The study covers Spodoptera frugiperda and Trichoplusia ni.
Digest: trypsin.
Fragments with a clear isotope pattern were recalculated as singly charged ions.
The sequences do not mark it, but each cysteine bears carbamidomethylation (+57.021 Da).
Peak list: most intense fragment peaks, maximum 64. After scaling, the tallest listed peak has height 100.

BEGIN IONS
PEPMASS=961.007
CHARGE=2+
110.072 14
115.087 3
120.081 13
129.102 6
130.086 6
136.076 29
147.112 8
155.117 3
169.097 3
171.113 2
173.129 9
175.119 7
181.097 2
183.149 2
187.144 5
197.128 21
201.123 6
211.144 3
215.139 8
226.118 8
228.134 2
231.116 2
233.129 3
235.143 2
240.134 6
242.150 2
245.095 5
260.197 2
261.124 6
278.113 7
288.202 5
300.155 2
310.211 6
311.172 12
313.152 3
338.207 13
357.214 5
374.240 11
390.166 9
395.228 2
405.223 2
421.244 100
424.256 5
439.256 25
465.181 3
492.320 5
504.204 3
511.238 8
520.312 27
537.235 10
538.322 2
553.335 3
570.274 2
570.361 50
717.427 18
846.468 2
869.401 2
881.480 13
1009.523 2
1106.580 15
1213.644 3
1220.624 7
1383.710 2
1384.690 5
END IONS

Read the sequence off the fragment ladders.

At charge 2+, a precursor m/z of 961.007 gives a neutral mass of 1919.999 Da.

The y series goes from the C-terminus, and its starting value is water plus a proton (19.018):
y1 147.112: +128.094 = K
y2 260.197: +113.085 = L/I
y3 374.240: +114.043 = N
y5 570.361: +196.121 = a gap that could be P + V
y6 717.427: +147.066 = F
y7 846.468: +129.041 = E
y8 1009.523: +163.055 = Y
y9 1106.580: +97.057 = P
y10 1220.624: +114.044 = N
Delta (MH+ - last y): 700.38 = a gap (residues unknown)

b series, read from the N-terminus, beginning at a proton (1.007):
b(n) 338.207: +337.200 = a gap (residues unknown)
b(n) 439.256: +101.049 = T
b(n) 538.322: +99.066 = V

Across the two ladders, b 538.322 to the complement of y 1220.624: 163.07 = Y

What the steps support is <gap 337.200>TVYNPYEF<gap 196.121>NLK; they leave the rest open. Any L could be I.

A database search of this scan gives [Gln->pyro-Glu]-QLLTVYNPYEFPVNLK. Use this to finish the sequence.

337.200 Da is [Gln->pyro-Glu]-QLL, whose residues add up to 337.200.
196.121 Da is PV, whose residues add up to 196.121.
Calculated mass 1920.003 Da; observed 1919.999 Da.

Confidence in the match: 99%
Peak annotations: 147.112 y(1); 260.197 y(2); 374.240 y(3); 570.361 y(5); 717.427 y(6); 846.468 y(7); 1009.523 y(8); 1106.580 y(9); 1220.624 y(10); 1383.710 y(11); 338.207 b(3); 439.256 b(4); 538.322 b(5); 129.102 y(1)-H2O; 130.086 y(1)-NH3; 357.214 y(3)-NH3; 553.335 y(5)-NH3; 421.244 b(4)-H2O; 520.312 b(5)-H2O; 197.128 a(2); 310.211 a(3); 173.129 internal TV-CO; 187.144 internal LT-CO; 201.123 internal TV; 215.139 internal LT; 228.134 internal NL; 233.129 internal PY-CO; 261.124 internal PY; 278.113 internal YN; 311.172 internal PVN; 390.166 internal PYE; 424.256 internal PVNL; 504.204 internal NPYE; 537.235 internal PYEF; 120.081 imm. F; 136.076 imm. Y